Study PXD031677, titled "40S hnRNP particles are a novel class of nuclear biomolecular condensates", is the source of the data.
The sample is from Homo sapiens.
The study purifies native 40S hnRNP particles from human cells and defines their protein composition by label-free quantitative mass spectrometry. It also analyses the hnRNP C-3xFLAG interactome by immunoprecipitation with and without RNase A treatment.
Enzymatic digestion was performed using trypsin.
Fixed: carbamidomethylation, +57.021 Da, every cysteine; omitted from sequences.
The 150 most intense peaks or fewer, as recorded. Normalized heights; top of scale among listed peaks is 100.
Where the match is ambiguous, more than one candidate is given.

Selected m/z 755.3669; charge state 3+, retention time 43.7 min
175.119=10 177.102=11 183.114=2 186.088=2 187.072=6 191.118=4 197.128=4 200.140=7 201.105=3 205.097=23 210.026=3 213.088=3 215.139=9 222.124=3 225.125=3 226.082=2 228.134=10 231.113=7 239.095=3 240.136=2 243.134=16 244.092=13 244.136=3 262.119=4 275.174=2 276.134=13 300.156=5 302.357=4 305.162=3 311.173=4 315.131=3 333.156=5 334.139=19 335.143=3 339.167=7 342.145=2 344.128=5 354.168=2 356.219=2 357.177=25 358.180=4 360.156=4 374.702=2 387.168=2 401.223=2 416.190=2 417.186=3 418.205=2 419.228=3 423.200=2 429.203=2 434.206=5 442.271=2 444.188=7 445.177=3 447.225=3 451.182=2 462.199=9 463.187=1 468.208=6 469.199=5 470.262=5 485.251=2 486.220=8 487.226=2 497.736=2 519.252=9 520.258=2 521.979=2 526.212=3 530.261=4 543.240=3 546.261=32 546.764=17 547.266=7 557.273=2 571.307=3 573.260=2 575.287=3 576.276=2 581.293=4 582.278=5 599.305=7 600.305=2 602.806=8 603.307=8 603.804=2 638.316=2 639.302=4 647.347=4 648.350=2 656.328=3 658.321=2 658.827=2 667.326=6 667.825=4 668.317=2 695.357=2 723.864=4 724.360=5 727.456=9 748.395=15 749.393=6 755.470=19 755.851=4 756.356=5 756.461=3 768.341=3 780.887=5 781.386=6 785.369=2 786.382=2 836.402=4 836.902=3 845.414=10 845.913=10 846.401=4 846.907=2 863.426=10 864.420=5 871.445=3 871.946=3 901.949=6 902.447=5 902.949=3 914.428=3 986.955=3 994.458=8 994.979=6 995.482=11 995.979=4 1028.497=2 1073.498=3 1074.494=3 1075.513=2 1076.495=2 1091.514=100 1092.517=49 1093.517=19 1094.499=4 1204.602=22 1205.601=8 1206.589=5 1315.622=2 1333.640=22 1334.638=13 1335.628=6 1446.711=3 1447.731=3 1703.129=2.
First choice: GAFGEIENIELPMDTKTNER, probability 0.98
PTMs: none | Calculated monoisotopic mass: 2263.0791 Da | Precursor mass error: -0.1 ppm | Bond coverage: 16 of 19 | Source protein: Heterogeneous nuclear ribonucleoprotein D-like (HNRNPDL, O14979) | Position in protein: 254-273 | Protein's organism: Homo sapiens | Specificity: one end was not made by the enzyme
Peak annotations: 175.119 -> y1, 177.102 -> internal FG-CO, 187.072 -> internal GE, 200.140 -> internal NI-CO, 205.097 -> internal FG, 215.139 -> internal EI-CO, 225.125 -> internal EI-H2O, 226.082 -> internal EN-H2O, 228.134 -> internal NI, 243.134 -> internal EI, 244.092 -> internal EN, 244.136 -> internal EI isotope, 276.134 -> b3, 300.156 -> internal GEI, 305.162 -> a4, 333.156 -> b4, 334.139 -> internal FGE, 335.143 -> internal FGE isotope, 339.167 -> internal IEN-H2O, 344.128 -> internal PMD, 356.219 -> internal IEL, 357.177 -> internal IEN, 358.180 -> internal IEN isotope, 374.702 -> y6^2, 418.205 -> y3, 434.206 -> a5, 444.188 -> b5-H2O, 445.177 -> internal PMDT, 447.225 -> internal FGEI, 462.199 -> b5, 470.262 -> internal IENI, 486.220 -> internal EIEN, 487.226 -> internal EIEN isotope, 497.736 -> y8^2, 519.252 -> y4, 520.258 -> y4 isotope, 546.261 -> y9^2, 546.764 -> y9^2 isotope, 547.266 -> y9^2 2nd isotope, 557.273 -> b6-H2O, 575.287 -> b6, 602.806 -> y10^2, 603.307 -> y10^2 isotope, 603.804 -> y10^2 2nd isotope, 647.347 -> y5, 648.350 -> y5 isotope, 658.321 -> y11-H2O^2, 658.827 -> y11-H2O^2 isotope, 667.326 -> y11^2, 667.825 -> y11^2 isotope, 723.864 -> y12^2, 724.360 -> y12^2 isotope, 748.395 -> y6, 749.393 -> y6 isotope, 780.887 -> y13^2, 781.386 -> y13^2 isotope, 836.402 -> y14-H2O^2, 836.902 -> y14-H2O^2 isotope, 845.414 -> y14^2, 845.913 -> y14^2 isotope, 846.401 -> y7-NH3, 863.426 -> y7, 901.949 -> y15^2, 902.447 -> y15^2 isotope, 902.949 -> y15^2 2nd isotope, 914.428 -> b9-NH3, 994.458 -> y8, 994.979 -> y17^2, 995.482 -> y17^2 isotope, 995.979 -> y17^2 2nd isotope, 1073.498 -> y9-H2O, 1074.494 -> y9-NH3, 1091.514 -> y9, 1092.517 -> y9 isotope, 1093.517 -> y9 2nd isotope, 1204.602 -> y10, 1205.601 -> y10 isotope, 1315.622 -> y11-H2O, 1333.640 -> y11, 1334.638 -> y11 isotope, 1446.711 -> y12